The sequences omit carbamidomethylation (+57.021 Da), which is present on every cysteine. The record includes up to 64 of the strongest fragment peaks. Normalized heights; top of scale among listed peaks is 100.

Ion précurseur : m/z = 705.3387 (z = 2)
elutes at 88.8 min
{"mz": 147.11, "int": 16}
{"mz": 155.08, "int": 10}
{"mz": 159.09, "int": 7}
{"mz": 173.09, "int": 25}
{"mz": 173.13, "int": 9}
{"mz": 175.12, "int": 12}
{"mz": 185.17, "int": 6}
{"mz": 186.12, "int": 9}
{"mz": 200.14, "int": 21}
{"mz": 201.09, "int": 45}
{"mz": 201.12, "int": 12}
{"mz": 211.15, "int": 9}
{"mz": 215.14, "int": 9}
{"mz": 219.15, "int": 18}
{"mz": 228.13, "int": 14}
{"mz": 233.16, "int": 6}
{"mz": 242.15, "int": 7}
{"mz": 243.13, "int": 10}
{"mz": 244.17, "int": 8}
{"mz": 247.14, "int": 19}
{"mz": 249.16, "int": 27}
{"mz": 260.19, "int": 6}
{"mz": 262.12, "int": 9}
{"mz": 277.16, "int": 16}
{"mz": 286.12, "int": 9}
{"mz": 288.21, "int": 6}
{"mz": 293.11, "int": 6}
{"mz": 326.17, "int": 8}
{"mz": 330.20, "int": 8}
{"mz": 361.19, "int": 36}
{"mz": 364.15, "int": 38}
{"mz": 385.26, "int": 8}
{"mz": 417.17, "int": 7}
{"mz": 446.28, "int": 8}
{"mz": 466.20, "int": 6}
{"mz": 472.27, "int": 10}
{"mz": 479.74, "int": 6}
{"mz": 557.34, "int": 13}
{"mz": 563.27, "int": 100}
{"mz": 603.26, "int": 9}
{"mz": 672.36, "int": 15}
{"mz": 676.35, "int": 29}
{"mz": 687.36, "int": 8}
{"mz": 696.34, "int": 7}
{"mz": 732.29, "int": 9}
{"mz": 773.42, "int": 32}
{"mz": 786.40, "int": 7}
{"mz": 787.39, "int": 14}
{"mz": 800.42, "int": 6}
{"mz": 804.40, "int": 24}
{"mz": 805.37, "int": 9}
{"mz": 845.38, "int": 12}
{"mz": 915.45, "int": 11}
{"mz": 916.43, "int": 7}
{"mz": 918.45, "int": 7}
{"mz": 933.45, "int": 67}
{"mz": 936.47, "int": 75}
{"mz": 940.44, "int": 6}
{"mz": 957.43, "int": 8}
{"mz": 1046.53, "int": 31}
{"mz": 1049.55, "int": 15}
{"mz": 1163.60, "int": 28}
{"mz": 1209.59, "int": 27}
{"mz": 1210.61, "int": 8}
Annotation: y5 (563.27), y8 (933.45), b2 (201.09), b3 (364.15), y9 (1046.53), y6 (676.35), int YL-CO (249.16), y10 (1209.59), a2 (173.09), y7 (804.40), int YL (277.16), y1 (147.11), y7-NH3 (787.39), y8-H2O (915.45), int PG (155.08), int LE (243.13), int PGM (286.12), int LE-CO (215.14), int LP (211.15), parent-H2O^2 (696.34), int QL (242.15), y8-NH3 (916.43), int EY (293.11)
Sequences that fit:
- AEYLEQLPGMMK (confident, 99%)
Error: -7.2 ppm | Explained intensity: 51% | Bonds covered: 7 of 11

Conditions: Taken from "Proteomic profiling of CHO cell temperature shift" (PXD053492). The specimen is from Cricetulus griseus. Recorded for this sample: strain: CHO-K1 (monoclonal antibody producing); material: cells; medium: SFM-II; treatment: 37 °C (no shift). enzyme=trypsin. Instrument and fragmentation method: Orbitrap Eclipse, HCD.